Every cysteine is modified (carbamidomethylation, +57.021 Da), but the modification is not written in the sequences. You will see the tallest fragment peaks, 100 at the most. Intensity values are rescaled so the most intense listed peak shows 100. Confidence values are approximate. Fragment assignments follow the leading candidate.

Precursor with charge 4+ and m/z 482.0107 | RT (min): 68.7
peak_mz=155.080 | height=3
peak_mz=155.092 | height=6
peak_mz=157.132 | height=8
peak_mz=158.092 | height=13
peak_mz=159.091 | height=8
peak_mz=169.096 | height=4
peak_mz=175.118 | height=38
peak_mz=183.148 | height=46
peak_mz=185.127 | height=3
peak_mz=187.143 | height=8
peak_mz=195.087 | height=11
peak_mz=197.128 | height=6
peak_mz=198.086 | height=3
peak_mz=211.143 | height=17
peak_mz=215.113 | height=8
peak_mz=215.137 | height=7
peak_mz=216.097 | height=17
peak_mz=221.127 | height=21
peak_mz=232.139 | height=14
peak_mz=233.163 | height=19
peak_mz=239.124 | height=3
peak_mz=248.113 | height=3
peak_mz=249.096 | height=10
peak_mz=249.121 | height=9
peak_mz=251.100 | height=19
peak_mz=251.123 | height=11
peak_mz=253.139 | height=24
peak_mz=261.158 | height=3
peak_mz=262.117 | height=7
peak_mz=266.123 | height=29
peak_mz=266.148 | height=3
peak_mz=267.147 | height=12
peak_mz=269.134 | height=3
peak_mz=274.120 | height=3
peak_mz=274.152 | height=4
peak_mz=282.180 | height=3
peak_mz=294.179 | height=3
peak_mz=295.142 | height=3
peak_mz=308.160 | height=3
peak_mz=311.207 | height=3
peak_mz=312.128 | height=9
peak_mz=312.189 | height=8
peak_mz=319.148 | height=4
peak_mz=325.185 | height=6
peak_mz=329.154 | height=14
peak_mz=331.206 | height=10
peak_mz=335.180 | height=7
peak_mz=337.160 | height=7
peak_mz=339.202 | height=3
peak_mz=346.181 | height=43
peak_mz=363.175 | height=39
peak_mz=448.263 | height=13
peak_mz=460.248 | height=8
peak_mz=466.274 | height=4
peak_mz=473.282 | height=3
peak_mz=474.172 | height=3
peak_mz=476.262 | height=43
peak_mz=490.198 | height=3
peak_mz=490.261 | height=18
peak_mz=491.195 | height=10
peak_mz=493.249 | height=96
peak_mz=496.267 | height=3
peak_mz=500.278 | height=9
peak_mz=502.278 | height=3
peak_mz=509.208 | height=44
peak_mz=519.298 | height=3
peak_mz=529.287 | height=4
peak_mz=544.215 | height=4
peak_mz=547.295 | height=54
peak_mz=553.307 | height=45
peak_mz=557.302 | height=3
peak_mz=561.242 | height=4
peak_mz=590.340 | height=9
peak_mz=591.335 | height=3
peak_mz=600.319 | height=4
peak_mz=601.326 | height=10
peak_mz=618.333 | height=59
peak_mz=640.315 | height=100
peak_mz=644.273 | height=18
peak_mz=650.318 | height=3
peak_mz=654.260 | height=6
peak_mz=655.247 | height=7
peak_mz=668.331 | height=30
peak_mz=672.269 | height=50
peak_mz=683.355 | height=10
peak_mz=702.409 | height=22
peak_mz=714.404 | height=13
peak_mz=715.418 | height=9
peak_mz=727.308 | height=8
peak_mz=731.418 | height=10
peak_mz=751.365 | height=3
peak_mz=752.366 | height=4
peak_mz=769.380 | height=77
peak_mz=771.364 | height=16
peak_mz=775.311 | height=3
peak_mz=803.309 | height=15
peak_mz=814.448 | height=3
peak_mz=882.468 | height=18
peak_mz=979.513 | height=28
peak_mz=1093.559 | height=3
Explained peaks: no ion series assigned
Possible identities: no peptide assigned
Observed mass: 1924.014 Da

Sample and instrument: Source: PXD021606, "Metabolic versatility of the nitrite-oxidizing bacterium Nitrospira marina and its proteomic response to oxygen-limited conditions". Derived from Nitrospira marina Nb-295. Conditions of this sample: strain: Nb-295; material: cells. The protease here was trypsin. The measurements were made on Q Exactive.